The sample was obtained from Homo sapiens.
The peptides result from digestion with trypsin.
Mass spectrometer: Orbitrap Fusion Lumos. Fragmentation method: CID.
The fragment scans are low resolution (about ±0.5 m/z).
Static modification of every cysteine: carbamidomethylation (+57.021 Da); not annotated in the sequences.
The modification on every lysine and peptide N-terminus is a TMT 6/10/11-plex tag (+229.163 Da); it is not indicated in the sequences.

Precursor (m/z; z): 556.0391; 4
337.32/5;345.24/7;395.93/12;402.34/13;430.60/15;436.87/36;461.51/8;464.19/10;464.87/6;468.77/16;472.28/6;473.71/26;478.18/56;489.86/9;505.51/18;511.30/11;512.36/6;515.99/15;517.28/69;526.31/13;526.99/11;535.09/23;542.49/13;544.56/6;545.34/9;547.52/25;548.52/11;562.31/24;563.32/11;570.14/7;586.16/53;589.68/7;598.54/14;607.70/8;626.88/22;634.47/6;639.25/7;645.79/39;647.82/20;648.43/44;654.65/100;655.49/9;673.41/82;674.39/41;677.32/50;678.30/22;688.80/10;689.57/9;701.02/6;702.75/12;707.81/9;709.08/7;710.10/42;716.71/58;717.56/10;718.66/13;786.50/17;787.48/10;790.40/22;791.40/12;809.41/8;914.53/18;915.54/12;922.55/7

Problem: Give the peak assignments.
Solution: 345.24 = y3 +GLR, 562.31 = y5 +CG, 677.32 = y6 +D, 790.40 = y7 +L, 395.93 = y7++, 542.49 = y10++ +GVH, 586.16 = y11++ +S, 654.65 = y12++ +H, 436.87 = y12+++, 718.66 = y13++ +Q, 517.28 = y14+++ +L, 673.41 = b4, 786.50 = b5 +L, 914.53 = b6 +Q, 526.31 = b7++ +H, 598.54 = b9++ +SG, 647.82 = b10++ +V, 716.71 = b11++ +H, 478.18 = b11+++, 402.34 = y4 or a2, 563.32 = y5 M+1, 674.39 = b4 M+1, 678.30 = y6 M+1, 787.48 = b5 M+1, 791.40 = y7 M+1, 915.54 = b6 M+1

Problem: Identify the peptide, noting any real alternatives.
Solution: LSQDLQHSGVHLDCGGLR (very high, 99%)

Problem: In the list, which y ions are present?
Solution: y3, y5, y6, y7, y10, y11, y12, y13 and y14.

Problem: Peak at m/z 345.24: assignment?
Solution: What appears at m/z 345.24 is y3, namely the last 3 residues (GLR), charge 1+.

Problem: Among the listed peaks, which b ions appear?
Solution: b4, b5, b6, b7, b9, b10 and b11.

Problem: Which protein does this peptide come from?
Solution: Transcription factor Gibbin (AHDC1, Q5TGY3), residues 134 to 151.